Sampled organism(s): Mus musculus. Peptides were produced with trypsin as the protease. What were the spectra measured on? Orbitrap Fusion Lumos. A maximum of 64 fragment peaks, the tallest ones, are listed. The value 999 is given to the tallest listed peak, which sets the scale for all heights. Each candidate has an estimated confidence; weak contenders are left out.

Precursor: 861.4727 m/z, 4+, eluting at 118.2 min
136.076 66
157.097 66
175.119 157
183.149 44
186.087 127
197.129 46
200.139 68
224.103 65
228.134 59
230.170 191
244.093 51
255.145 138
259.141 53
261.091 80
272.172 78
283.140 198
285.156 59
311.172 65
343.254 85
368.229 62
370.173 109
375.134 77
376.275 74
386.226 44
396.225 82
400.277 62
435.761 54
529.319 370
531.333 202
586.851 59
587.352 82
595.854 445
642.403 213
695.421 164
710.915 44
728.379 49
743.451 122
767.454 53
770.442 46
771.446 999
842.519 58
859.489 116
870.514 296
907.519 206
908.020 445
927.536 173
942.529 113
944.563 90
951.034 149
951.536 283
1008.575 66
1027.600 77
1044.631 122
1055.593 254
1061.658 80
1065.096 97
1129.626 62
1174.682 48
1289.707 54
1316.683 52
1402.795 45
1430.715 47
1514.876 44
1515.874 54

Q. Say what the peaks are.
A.
ion	m/z
int VG	157.097
y1	175.119
int GQ	186.087
int PV	197.129
int NI-28	200.139
int NI	228.134
tag ion	230.170
int EN	244.093
y2-17	255.145
int ME	261.091
y2	272.172
int PGQ	283.140
int VGQ	285.156
int PVN	311.172
b1	343.254
y3-17	368.229
int SPGQ	370.173
int MEN	375.134
int PGQI	396.225
b2	400.277
b3	529.319
y9(2+)	531.333
y10-18(2+)	586.851
y10-18(2+) isotope	587.352
y10(2+)	595.854
b4	642.403
y6	695.421
a5	743.451
b5	771.446
a6	842.519
b6	870.514
y16(2+)	907.519
y16(2+) isotope	908.020
b7	927.536
y17-17(2+)	942.529
y17(2+)	951.034
y17(2+) isotope	951.536
a8	1027.600
y9-17	1044.631
b8	1055.593
y9	1061.658
y13-17	1514.876
y13-17 isotope	1515.874

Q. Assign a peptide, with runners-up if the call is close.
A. [TMT6plex]-IGELEVGQMENISPGQIIDEPIRPVNIPR
P(correct): 99%
Also possible: -

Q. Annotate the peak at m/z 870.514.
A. Peak at m/z 870.514, assigned b6: the first 6 residues (IGELEV), charge 1+.

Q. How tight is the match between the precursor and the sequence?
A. The calculated m/z comes out at 861.4696, for an error of +3.6 ppm.

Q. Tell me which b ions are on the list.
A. b1, b2, b3, b4, b5, b6, b7 and b8.